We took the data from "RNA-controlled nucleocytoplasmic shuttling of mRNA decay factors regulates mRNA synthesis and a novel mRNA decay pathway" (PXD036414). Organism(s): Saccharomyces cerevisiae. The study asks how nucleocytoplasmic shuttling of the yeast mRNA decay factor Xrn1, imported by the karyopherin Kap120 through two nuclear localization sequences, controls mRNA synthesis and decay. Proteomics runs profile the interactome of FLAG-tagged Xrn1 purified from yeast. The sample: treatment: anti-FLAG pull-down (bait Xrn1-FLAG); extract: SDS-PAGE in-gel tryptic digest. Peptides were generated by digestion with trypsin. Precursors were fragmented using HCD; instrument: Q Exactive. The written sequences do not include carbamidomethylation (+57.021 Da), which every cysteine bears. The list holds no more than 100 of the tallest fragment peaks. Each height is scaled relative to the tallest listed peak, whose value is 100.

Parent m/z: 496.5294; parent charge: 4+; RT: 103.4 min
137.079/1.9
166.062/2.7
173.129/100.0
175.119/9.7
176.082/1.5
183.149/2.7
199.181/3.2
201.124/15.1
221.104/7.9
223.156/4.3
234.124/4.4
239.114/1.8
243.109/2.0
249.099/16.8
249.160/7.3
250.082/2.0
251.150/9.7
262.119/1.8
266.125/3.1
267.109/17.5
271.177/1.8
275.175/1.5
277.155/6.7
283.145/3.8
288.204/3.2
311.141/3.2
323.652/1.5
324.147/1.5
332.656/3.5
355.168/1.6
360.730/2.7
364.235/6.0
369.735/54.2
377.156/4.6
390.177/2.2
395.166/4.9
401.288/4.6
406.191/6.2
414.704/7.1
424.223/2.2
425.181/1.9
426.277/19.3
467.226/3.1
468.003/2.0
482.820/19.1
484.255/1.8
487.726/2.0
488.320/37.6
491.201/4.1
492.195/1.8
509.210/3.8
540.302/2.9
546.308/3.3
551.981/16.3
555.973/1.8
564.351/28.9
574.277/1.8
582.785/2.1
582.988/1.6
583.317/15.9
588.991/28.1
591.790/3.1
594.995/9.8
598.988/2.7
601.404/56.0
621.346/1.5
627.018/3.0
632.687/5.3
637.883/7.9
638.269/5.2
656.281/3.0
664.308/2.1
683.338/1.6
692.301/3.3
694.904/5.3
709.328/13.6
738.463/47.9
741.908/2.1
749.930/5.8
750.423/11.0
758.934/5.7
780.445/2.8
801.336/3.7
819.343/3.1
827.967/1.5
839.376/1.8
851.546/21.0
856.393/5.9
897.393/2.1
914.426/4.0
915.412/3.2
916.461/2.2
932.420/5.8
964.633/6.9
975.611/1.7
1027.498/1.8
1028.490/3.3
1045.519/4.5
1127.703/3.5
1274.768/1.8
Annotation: 175.12 -> y1 | 288.20 -> y2 | 401.29 -> y3 | 488.32 -> y4 | 601.40 -> y5 | 738.46 -> y6 | 369.74 -> y6²⁺ | 851.55 -> y7 | 426.28 -> y7²⁺ | 964.63 -> y8 | 482.82 -> y8²⁺ | 1127.70 -> y9 | 564.35 -> y9²⁺ | 1274.77 -> y10 | 637.88 -> y10²⁺ | 694.90 -> y11²⁺ | 758.93 -> y12²⁺ | 551.98 -> y13³⁺ | 595.00 -> y14³⁺ | 632.69 -> y15³⁺ | 201.12 -> b2 | 467.23 -> b4 | 709.33 -> b6 | 355.17 -> b6²⁺ | 856.39 -> b7 | 271.18 -> y2-NH3 | 360.73 -> y6-H2O²⁺ | 749.93 -> y12-H2O²⁺ | 750.42 -> y12-NH3²⁺ | 692.30 -> b6-NH3 | 839.38 -> b7-NH3 | 683.34 -> b11-NH3²⁺ | 173.13 -> a2 | 223.16 -> internal-LH-CO | 234.12 -> internal-NF-CO | 239.11 -> internal-EH-CO | 243.11 -> internal-QN | 249.10 -> internal-EH-H2O | 249.16 -> internal-YL-CO | 251.15 -> internal-LH | 262.12 -> internal-NF | 266.13 -> internal-HQ | 267.11 -> internal-EH | 277.16 -> internal-YL | 283.15 -> internal-FY-CO | 311.14 -> internal-FY | 364.24 -> internal-LLH | 377.16 -> internal-EHQ-H2O | 390.18 -> internal-QNF | 395.17 -> internal-EHQ | 424.22 -> internal-FYL | 425.18 -> internal-NFY | 509.21 -> internal-EHQN
Best candidate: SLEHQNFYLLHLSLLR (confidence 0.90)
Elemental formula: C92H143N25O24; Mass error: +7.4 ppm; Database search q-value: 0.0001; Taxon: Saccharomyces cerevisiae; Order taken from the database: none